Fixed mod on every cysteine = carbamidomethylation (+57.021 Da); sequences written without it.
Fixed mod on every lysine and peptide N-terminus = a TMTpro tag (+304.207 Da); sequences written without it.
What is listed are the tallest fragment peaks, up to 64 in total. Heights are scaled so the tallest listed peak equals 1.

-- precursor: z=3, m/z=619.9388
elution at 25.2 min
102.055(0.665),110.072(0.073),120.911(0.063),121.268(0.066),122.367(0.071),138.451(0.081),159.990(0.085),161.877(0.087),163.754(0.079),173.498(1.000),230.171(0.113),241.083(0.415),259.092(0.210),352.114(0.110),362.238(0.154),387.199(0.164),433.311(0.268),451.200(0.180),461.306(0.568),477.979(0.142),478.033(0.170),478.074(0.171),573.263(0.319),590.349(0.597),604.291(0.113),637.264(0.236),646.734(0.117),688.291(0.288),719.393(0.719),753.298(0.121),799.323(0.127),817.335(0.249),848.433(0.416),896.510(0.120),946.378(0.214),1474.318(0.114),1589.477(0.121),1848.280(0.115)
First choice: GVEEEEEDGEM[Oxidation]RE [very high]
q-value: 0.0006; Source protein: Small nuclear ribonucleoprotein F (Snrpf, P62307); Protein's organism: Mus musculus; Precursor neutral mass: 1856.795 Da; Residues the ladder does not order: E6-D8, G9-E10, M11-E13
Fragment ions:
102.055(0.665) "Imm-E",110.072(0.073) "unknown",120.911(0.063) "unknown",121.268(0.066) "unknown",122.367(0.071) "unknown",138.451(0.081) "unknown",159.990(0.085) "unknown",161.877(0.087) "unknown",163.754(0.079) "unknown",173.498(1.000) "unknown",230.171(0.113) "unknown",241.083(0.415) "unknown",259.092(0.210) "unknown",352.114(0.110) "unknown",362.238(0.154) "b1",387.199(0.164) "y3-CH4SO",433.311(0.268) "a2",451.200(0.180) "y3",461.306(0.568) "b2",477.979(0.142) "unknown",478.033(0.170) "unknown",478.074(0.171) "unknown",573.263(0.319) "y5-CH4SO",590.349(0.597) "b3",604.291(0.113) "unknown",637.264(0.236) "y5",646.734(0.117) "unknown",688.291(0.288) "y6-CH4SO",719.393(0.719) "b4",753.298(0.121) "unknown",799.323(0.127) "unknown",817.335(0.249) "y7-CH4SO",848.433(0.416) "b5",896.510(0.120) "unknown",946.378(0.214) "y8-CH4SO",1474.318(0.114) "unknown",1589.477(0.121) "unknown",1848.280(0.115) "unknown"

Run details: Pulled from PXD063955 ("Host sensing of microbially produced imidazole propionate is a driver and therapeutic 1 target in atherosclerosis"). The material is from Mus musculus. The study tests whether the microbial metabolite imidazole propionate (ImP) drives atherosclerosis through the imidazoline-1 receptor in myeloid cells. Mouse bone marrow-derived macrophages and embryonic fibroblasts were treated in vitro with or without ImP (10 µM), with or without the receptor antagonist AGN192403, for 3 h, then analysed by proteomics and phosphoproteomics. Cells lysed in 2% SDS/TCEP buffer with protease and phosphatase inhibitors, boiled, clarified; protein digested and analysed by LC-MS/MS on an Orbitrap Fusion, likely isobaric-labelled multiplexes with peptide fractions. Enzyme: trypsin. Setup: Orbitrap Fusion, HCD.